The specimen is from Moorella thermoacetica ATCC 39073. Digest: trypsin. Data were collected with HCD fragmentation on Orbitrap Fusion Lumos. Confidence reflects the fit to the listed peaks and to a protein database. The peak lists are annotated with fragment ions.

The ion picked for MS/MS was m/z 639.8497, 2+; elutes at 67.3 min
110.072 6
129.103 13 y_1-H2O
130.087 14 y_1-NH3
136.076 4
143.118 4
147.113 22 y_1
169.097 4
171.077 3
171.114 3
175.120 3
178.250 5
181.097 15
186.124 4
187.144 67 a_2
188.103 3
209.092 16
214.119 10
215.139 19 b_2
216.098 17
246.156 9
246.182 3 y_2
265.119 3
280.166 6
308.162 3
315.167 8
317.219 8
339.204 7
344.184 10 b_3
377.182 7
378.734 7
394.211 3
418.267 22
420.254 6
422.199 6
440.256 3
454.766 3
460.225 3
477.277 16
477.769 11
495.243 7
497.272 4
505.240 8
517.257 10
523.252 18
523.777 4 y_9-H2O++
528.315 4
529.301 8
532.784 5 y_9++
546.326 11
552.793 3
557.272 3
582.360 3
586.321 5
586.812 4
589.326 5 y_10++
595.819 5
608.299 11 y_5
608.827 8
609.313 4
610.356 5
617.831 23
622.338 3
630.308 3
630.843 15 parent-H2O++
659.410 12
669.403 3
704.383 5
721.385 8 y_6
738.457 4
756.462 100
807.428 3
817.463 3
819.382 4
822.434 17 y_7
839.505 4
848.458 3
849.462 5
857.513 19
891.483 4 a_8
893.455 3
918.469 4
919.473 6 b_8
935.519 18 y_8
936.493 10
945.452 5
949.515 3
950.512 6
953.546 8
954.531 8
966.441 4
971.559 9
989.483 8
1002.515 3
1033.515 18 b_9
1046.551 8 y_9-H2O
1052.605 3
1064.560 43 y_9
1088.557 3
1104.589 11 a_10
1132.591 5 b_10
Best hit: TIELTLPENVK plus a sodium ion in place of a proton (+21.982 Da), site not determined, highly likely, 90%
From protein: Copper amine oxidase-like protein (Moth_2343, Q2RG10)
Position in protein: 359-369
Organism: Moorella thermoacetica
Precursor neutral mass: 1277.685 Da